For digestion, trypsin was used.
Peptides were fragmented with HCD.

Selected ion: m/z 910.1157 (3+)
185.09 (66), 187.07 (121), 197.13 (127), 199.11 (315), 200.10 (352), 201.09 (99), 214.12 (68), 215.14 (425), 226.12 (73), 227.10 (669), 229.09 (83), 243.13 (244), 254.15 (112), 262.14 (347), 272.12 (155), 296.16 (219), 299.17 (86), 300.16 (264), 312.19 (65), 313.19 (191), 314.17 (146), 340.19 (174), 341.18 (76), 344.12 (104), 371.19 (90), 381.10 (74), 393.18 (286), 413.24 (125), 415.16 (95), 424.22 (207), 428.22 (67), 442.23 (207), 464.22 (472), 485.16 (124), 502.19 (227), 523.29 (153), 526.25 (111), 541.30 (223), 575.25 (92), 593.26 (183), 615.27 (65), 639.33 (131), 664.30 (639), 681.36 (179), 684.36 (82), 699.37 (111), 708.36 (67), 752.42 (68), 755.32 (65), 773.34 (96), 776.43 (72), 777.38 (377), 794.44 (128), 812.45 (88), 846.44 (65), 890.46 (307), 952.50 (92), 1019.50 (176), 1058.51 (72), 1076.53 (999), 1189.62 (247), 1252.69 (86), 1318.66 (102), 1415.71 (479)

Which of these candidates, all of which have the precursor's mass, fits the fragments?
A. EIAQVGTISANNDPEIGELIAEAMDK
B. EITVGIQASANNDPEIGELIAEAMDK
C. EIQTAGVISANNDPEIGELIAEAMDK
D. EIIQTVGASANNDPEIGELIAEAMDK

A = EIAQVGTISANNDPEIGELIAEAMDK.

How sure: 99%
Fragment ions:
187.07	internal-GE
199.11	internal-PE-CO
200.10	internal-AQ
201.09	internal-AE
215.14	a2
227.10	internal-PE
229.09	internal-NN
243.13	b2
262.14	y2
272.12	internal-AEA
296.16	b3-H2O
299.17	internal-AQV
300.16	internal-EIG
313.19	internal-IAQ
314.17	b3
340.19	internal-PEI
344.12	internal-NND
393.18	y3
413.24	internal-IGEL
415.16	internal-ANND
424.22	b4-H2O
442.23	b4
464.22	y4
523.29	b5-H2O
526.25	internal-PEIGE
541.30	b5
575.25	y5-H2O
593.26	y5
639.33	internal-PEIGEL
664.30	y6
681.36	b7-H2O
699.37	b7
708.36	y13++
777.38	y7
794.44	b8-H2O
812.45	b8
890.46	y8
952.50	b10-H2O
1019.50	y9
1058.51	y10-H2O
1076.53	y10
1189.62	y11
1318.66	y12
1415.71	y13